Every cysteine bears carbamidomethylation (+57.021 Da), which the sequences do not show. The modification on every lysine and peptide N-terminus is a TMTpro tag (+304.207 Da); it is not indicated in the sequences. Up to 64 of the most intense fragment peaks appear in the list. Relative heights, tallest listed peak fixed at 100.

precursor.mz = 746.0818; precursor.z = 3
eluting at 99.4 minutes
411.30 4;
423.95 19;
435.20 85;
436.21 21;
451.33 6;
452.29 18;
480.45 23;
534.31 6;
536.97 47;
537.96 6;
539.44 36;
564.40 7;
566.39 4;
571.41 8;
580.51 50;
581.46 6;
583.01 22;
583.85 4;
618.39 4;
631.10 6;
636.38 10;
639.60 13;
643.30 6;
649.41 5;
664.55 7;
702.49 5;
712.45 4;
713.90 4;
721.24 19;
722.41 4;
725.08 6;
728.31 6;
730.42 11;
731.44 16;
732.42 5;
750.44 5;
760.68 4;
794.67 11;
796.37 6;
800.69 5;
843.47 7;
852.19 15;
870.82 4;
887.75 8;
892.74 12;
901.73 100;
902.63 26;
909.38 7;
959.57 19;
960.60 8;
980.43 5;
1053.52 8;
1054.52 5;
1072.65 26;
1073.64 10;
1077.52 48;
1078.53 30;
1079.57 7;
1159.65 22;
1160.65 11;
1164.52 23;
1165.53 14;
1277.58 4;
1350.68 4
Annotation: 435.20 (y3), 534.31 (y4), 649.41 (y5), 796.37 (y6), 909.38 (y7), 980.43 (y8), 1077.52 (y9), 539.44 (y9^2), 1164.52 (y10), 583.01 (y10^2), 1277.58 (y11), 639.60 (y11^2), 452.29 (b1), 636.38 (b3), 423.95 (b5^2), 959.57 (b6), 480.45 (b6^2), 1072.65 (b7), 536.97 (b7^2), 1159.65 (b8), 580.51 (b8^2), 664.55 (b10^2), 721.24 (b11^2), 794.67 (b12^2), 852.19 (b13^2), 901.73 (b14^2), 618.39 (b3-H2O), 731.44 (b4-H2O), 571.41 (b8-H2O^2), 892.74 (b14-H2O^2 or y16^2), 436.21 (y3 isotope), 732.42 (b4-H2O isotope), 960.60 (b6 isotope), 1073.64 (b7 isotope), 1078.53 (y9 isotope), 1160.65 (b8 isotope), 1165.53 (y10 isotope)
Candidates:
1) FPSLPILSPALM[Oxidation]DVPYR - high, 99%
Formula: C99[13C]7H167N21[15N]2O27S
Theoretical neutral mass: 2235.2298 Da
Matched intensity: 82%
Backbone bonds with an ion: 12 of 16
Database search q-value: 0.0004

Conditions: The sample is from Homo sapiens. Recorded for this sample: material: retina (macular punch inferior to fovea); mixed in multiplex: post-mortem interval 12 h and 18 h, 7 donors; fraction: high pH fraction 34% acetonitrile. Digestion of the proteins employed trypsin. The spectra come from Orbitrap Eclipse, and fragmentation was by CID. Fragment masses are of low resolution, good to about 0.5 m/z.